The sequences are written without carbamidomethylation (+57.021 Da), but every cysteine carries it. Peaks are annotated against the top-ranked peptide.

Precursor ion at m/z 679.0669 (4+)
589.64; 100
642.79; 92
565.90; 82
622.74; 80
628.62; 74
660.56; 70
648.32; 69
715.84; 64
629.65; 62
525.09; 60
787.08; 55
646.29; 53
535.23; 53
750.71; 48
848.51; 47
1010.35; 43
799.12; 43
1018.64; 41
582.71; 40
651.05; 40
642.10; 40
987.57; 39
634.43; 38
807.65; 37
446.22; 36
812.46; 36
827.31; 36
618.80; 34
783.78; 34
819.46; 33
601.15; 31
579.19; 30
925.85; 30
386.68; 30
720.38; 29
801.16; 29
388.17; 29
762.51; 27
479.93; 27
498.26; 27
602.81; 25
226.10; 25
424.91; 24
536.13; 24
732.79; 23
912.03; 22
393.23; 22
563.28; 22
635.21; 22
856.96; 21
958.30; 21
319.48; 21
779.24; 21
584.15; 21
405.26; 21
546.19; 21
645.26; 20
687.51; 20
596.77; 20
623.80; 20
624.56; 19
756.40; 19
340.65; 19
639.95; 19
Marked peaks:
y3	319.48
y8²⁺	424.91
y5	535.23
y5 iso1	536.13
b6-H2O or y6-H2O	645.26
y7	720.38
b14²⁺	783.78
y8	848.51
y10	1018.64
ID: HHEASTHADISRHSQ[Deamidated]AVQGQSEGSR
Posterior probability: 0.35
Could also be: HHEASTHADISRHSQAVQGQSEGSR picked at isotope +1 (0.10); HHEASTHADISRHSQAVQ[Deamidated]GQSEGSR (0.05); other (0.50)
Measured neutral mass: 2712.238 Da

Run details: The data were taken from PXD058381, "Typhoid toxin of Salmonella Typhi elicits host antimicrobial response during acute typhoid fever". The biological material was derived from Homo sapiens. Sample details: material: blood plasma, immunodepleted of 14 abundant proteins. Protein digestion was performed with trypsin. Setup: LTQ Orbitrap Elite, CID. Fragment masses are of low resolution, good to about 0.5 m/z.